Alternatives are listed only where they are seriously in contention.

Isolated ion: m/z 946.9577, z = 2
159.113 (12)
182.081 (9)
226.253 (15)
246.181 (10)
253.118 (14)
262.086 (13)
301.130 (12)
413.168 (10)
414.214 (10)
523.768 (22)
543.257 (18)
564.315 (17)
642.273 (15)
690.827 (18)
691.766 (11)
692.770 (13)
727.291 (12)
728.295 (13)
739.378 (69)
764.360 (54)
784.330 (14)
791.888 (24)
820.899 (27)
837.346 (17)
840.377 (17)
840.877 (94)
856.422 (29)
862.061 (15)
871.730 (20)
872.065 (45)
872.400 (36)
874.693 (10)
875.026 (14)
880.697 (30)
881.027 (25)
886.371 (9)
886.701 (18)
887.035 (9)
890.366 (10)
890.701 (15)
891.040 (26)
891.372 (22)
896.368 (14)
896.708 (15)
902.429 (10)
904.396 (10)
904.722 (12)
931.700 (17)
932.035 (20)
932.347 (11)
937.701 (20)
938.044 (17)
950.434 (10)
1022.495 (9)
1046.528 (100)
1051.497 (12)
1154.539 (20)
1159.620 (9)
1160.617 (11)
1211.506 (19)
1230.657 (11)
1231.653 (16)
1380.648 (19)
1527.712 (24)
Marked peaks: 727.291 -> y(6)+ | 890.366 -> y(7)+ +Y | 1380.648 -> y(12)+ | 690.827 -> y(12)++ | 301.130 -> b(2)+ +WN | 414.214 -> b(3)+ +L | 1154.539 -> y(10)-H2O+
Candidate: WNLVAHPKGYGES[Phospho]INK
Probability: 75%
Also possible: WNLVAHPKGY[Phospho]GESINK (15%)

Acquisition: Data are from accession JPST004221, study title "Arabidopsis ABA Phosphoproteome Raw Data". Biological source: Arabidopsis thaliana. Sample conditions: strain: Col-0; genotype: wild type; material: shoot; treatment: abscisic acid (ABA); dose: 50 µM; time: 90 min; extract: phosphopeptide enrichment (HAMMOC). The peptides come from proteins digested with trypsin. Instrument: Q Exactive, HCD.